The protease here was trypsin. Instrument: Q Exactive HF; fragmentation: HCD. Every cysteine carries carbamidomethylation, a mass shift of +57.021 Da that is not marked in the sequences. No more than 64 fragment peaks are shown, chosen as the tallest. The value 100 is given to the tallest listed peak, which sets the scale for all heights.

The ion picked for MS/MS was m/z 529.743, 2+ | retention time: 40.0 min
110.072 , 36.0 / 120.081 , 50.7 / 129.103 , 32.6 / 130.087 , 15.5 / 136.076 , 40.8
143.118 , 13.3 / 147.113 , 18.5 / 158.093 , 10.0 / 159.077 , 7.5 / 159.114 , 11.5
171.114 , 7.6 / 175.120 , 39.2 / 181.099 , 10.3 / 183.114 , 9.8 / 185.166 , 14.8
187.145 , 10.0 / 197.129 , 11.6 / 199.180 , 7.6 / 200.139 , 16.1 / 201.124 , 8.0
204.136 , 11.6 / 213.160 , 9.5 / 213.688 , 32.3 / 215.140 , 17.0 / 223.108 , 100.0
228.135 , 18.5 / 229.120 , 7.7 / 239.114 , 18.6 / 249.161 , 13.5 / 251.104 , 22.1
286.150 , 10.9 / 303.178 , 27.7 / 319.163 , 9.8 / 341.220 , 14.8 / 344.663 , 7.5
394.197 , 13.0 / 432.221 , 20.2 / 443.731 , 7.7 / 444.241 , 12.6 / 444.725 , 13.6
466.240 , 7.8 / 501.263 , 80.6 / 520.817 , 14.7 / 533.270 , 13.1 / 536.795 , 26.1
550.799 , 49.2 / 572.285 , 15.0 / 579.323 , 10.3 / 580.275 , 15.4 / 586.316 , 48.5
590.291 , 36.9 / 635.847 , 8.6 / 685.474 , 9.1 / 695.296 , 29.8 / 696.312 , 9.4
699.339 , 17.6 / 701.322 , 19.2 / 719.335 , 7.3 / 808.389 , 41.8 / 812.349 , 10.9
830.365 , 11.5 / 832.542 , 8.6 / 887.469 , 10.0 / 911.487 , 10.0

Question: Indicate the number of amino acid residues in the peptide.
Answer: Its length is 9 residues.

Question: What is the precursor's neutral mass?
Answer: M = (m/z − 1.00728) × 2 = 1057.471 Da.

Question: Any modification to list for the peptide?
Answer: No, nothing to report.

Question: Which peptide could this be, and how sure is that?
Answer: SYLDFNDGK
Certainty: confident
Not ruled out: n/a

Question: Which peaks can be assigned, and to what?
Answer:
120.08 → imm(F)
129.10 → y1-H2O
130.09 → y1-NH3
136.08 → imm(Y)
147.11 → y1
204.14 → y2
223.11 → a2
251.10 → b2
319.16 → y3
580.28 → y5
695.30 → y6
808.39 → y7

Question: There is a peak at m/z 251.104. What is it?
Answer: m/z 251.104 is assigned as b2, that is, the first 2 residues (SY), charge 1+.

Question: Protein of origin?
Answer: Alpha-amylase (amy2al2, Q6DHR7), residues 147 to 155.

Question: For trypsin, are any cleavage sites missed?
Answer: None.

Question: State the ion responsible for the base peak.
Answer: m/z 223.108 represents a2, namely the first 2 residues (SY), charge 1+, minus CO.